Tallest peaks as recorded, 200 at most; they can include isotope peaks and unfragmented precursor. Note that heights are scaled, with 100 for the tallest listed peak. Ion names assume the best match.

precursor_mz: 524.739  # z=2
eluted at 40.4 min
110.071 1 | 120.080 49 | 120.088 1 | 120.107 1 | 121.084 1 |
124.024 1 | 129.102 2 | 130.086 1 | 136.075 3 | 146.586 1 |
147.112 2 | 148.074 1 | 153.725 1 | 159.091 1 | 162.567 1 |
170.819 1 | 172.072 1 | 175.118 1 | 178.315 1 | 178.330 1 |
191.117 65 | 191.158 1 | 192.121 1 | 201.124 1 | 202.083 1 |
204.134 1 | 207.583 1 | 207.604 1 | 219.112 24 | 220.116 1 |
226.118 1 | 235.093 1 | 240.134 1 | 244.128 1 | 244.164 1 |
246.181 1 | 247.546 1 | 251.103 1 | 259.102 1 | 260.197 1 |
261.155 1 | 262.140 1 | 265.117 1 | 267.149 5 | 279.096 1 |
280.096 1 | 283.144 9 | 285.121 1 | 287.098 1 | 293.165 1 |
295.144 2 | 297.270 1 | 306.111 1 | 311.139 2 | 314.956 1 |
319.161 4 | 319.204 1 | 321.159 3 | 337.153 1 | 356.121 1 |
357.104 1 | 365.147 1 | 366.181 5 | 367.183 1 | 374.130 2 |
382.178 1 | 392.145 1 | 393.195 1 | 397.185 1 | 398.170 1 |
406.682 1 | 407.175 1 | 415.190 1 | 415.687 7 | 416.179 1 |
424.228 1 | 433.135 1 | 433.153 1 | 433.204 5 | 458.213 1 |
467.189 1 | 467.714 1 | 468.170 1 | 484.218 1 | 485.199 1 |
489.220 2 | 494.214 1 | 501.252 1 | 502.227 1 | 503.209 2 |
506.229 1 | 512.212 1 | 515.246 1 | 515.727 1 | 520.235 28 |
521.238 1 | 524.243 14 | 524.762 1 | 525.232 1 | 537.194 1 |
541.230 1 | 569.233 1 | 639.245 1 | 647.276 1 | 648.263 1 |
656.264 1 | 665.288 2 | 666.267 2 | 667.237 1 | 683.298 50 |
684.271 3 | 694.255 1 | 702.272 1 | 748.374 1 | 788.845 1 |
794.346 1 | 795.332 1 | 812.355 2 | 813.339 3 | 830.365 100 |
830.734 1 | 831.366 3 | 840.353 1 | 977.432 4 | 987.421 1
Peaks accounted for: 147.112 = y1, 262.140 = y2, 319.161 = y3, 433.204 = y4, 520.235 = y5, 683.298 = y6, 830.365 = y7, 415.687 = y7^2+, 977.432 = y8, 489.220 = y8^2+, 219.112 = b2, 366.181 = b3, 129.102 = y1-H2O, 130.086 = y1-NH3, 244.128 = y2-H2O, 415.190 = y4-H2O, 416.179 = y4-NH3, 502.227 = y5-H2O, 503.209 = y5-NH3, 665.288 = y6-H2O, 666.267 = y6-NH3, 812.355 = y7-H2O, 813.339 = y7-NH3, 406.682 = y7-H2O^2+, 407.175 = y7-NH3^2+, 191.117 = a2, 172.072 = int NG, 202.083 = int SN, 251.103 = int YS, 259.102 = int SNG, 267.149 = int FF-CO, 283.144 = int FY-CO, 287.098 = int NGD, 295.144 = int FF, 311.139 = int FY, 365.147 = int YSN, 374.130 = int SNGD, 398.170 = int FYS, 512.212 = int FYSN, 120.080 = F immonium, 136.075 = Y immonium, 121.084 = F immonium isotope, 192.121 = a2 isotope, 220.116 = b2 isotope, 367.183 = b3 isotope, 521.238 = y5 isotope, 831.366 = y7 isotope
Shortlist:
- AFFYSNGDK, 0.99
Monoisotopic mass: 1047.4662 Da; Explained intensity: 90%; Bonds covered: 8 of 8; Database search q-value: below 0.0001; Observed mass: 1047.463 Da; Order taken from the database: none

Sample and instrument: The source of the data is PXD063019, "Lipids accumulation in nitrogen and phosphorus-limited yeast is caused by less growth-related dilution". Species listed for the study: Yarrowia lipolytica and Rhodotorula toruloides. Experimental condition: strain: IFO0880; material: cells; method: label-free data-dependent acquisition, Orbitrap Fusion Lumos. Proteins were digested with trypsin. Spectra were acquired by HCD fragmentation.